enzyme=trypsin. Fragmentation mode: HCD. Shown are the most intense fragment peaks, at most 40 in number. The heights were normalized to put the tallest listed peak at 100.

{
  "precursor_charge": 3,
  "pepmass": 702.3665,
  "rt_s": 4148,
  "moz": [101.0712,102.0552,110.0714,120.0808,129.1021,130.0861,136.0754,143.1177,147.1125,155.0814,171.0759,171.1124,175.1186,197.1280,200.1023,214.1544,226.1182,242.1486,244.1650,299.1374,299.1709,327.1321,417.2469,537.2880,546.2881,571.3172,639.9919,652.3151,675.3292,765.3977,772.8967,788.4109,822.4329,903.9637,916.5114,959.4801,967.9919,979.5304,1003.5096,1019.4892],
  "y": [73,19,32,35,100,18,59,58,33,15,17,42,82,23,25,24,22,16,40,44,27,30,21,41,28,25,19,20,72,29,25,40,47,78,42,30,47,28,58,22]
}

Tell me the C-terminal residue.
R (arginine).

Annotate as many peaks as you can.
y1 (175.1186), y3 (417.2469), y4 (546.2881), y5 (675.3292), y6 (788.4109), y7 (916.5114), y12++ (772.8967), y13++ (822.4329), y14++ (903.9637), y15++ (967.9919), y16++ (1003.5096), b2 (171.1124), b3 (299.1709), y15-NH3++ (959.4801), a2 (143.1177), internal AQ (200.1023), Q immonium (101.0712), E immonium (102.0552), Y immonium (136.0754)

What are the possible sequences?
VAQYVVREEDKIEEIER, probability 0.99

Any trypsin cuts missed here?
Total missed: 2 (after R7 and K11).